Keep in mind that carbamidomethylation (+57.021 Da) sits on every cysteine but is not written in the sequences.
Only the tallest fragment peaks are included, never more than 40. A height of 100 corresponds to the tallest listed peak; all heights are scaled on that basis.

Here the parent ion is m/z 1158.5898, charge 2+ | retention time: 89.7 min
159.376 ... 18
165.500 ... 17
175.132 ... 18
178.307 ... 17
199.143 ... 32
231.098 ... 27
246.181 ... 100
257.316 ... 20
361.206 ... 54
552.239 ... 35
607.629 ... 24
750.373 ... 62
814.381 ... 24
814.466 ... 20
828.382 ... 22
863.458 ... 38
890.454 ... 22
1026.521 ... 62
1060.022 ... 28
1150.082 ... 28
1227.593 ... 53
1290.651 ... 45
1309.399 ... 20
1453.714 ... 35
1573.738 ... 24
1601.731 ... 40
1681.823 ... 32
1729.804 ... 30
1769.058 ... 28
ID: VVLGEHDLYSNSGTEQIIDVK
Conf.: 0.99
Calculated monoisotopic mass: 2315.1645 Da; Error: +0.2 ppm; Backbone bonds with an ion: 10 of 20; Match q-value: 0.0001; Protein match: pancreatic elastase (CELA1, A0A671UDT7); Position in protein: 86-106; Species: Sparus aurata; Measured neutral mass: 2315.165 Da; Stretches of unproven order: L3-H6, S10-N11, S12-E15, V20-K21
Interpreted peaks: {"246.181": "y2", "361.206": "y3", "1290.651": "y12", "1453.714": "y13", "1681.823": "y15", "199.143": "b2", "750.373": "b7", "863.458": "b8", "1026.521": "b9", "1227.593": "b11", "1601.731": "b15", "1729.804": "b16", "1573.738": "a15", "1150.082": "precursor-NH3++", "231.098": "internal TE"}

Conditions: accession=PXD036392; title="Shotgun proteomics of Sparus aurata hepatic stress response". Derived from Sparus aurata. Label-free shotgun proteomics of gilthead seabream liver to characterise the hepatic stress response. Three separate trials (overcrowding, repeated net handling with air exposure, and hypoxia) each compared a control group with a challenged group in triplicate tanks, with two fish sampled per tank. For digestion, trypsin was used. Instrument for these spectra: Q Exactive.